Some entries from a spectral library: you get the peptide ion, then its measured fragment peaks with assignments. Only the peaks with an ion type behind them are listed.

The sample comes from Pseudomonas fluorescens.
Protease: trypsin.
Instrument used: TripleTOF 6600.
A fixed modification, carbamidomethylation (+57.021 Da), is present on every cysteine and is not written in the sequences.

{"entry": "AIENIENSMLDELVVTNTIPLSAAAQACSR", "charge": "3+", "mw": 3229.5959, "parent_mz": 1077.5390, "peak_list": [[86.097, 16, "imm. L/I"], [428.213, 25, "b4"], [493.217, 12, "y4"], [541.299, 28, "b5"], [621.273, 16, "y5"], [670.344, 11, "b6"], [692.312, 35, "y6"], [763.353, 43, "y7"], [834.388, 38, "y8"], [871.413, 21, "b8"], [921.419, 71, "y9"], [1002.453, 18, "b9"], [1115.541, 30, "b10"], [1131.556, 1000, "y11"], [1230.562, 10, "b11"], [1244.642, 74, "y12"], [1342.582, 11, "b12-NH3"], [1345.680, 38, "y13"], [1359.606, 47, "b12"], [1441.711, 11, "y14-H2O"], [1459.742, 31, "y14"], [1472.692, 34, "b13"], [1543.750, 13, "y15-NH3"], [1560.777, 42, "y15"], [1571.765, 32, "b14"], [1968.957, 25, "b18-H2O"], [1986.977, 21, "b18"], [2082.049, 21, "b19-H2O"]]}
Probability: 0.99

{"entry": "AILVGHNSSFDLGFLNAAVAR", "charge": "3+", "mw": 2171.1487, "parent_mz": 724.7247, "peak_list": [[86.098, 169, "imm. L/I"], [120.081, 146, "imm. F"], [157.134, 36, "a2"], [175.118, 41, "y1"], [185.127, 33, "b2"], [246.157, 31, "y2"], [298.213, 19, "b3"], [345.225, 38, "y3"], [416.260, 90, "y4"], [432.222, 13, "int(GFLN)"], [487.298, 131, "y5"], [571.289, 50, "b11^2"], [584.307, 28, "y6-NH3"], [591.366, 13, "b6"], [601.342, 966, "y6"], [697.403, 23, "y7-NH3"], [705.398, 19, "b7"], [714.426, 734, "y7"], [729.868, 57, "b14^2"], [792.436, 32, "b8"], [844.478, 27, "y8-NH3"], [861.490, 334, "y8"], [878.953, 46, "b17^2"], [879.460, 158, "b9"], [888.450, 19, "y17^2"], [901.483, 47, "y9-NH3"], [918.519, 1000, "y9"], [1008.514, 18, "b10-H2O"], [1026.537, 54, "b10"], [1031.602, 51, "y10"], [1141.561, 559, "b11"], [1146.629, 37, "y11"], [1254.650, 32, "b12"], [1293.669, 35, "b13-H2O"], [1311.673, 385, "b13"], [1458.739, 81, "b14"], [1571.820, 95, "b15"], [1827.940, 22, "b18"], [2172.160, 207, "prec"]]}
Probability: 0.99